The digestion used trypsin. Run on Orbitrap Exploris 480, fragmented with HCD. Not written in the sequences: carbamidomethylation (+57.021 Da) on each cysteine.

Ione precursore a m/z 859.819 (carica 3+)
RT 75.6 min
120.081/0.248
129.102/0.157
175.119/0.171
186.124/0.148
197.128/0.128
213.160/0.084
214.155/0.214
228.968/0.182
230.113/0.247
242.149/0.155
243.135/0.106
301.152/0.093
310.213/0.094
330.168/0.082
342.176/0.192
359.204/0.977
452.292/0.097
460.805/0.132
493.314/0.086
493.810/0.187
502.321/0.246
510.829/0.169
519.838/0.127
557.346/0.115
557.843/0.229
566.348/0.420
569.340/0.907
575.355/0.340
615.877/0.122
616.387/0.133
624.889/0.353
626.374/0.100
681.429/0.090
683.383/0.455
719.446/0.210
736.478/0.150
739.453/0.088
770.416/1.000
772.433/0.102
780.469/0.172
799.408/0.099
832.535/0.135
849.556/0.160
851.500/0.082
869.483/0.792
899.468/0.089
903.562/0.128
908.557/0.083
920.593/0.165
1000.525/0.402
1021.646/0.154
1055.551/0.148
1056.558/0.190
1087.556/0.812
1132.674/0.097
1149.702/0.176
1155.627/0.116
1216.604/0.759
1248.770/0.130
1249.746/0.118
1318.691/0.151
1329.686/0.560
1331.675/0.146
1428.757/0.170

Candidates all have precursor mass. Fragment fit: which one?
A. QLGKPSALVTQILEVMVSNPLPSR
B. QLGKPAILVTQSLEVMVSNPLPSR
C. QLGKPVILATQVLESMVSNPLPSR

Chosen: C (QLGKPVILATQVLESMVSNPLPSR). The b and y ions that match come to 8 for A, 14 for B and 22 for C.

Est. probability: 0.99
Peak annotations:
y(1): 175.119
y(3): 359.204
y(5): 569.340
y(6): 683.383
y(7): 770.416
y(8): 869.483
y(9): 1000.525
y(10): 1087.556
y(11): 1216.604
y(12): 1329.686
y(13): 1428.757
b(2): 242.149
b(7): 736.478
b(8): 849.556
b(9): 920.593
b(9)²⁺: 460.805
b(10): 1021.646
b(11): 1149.702
b(11)²⁺: 575.355
b(12): 1248.770
b(12)²⁺: 624.889
b(13)²⁺: 681.429
y(3)-NH3: 342.176
b(7)-NH3: 719.446
b(8)-NH3: 832.535
b(9)-NH3: 903.562
b(9)-NH3²⁺: 452.292
b(10)-H2O²⁺: 502.321
b(11)-NH3: 1132.674
b(11)-H2O²⁺: 566.348
b(12)-H2O²⁺: 615.877
b(15)-H2O²⁺: 780.469
a(2): 214.155
int. GK: 186.124
int. PV: 197.128
int. VI: 213.160
int. TQ: 230.113
int. LE: 243.135
int. ATQ: 301.152
int. PVI: 310.213
int. LES: 330.168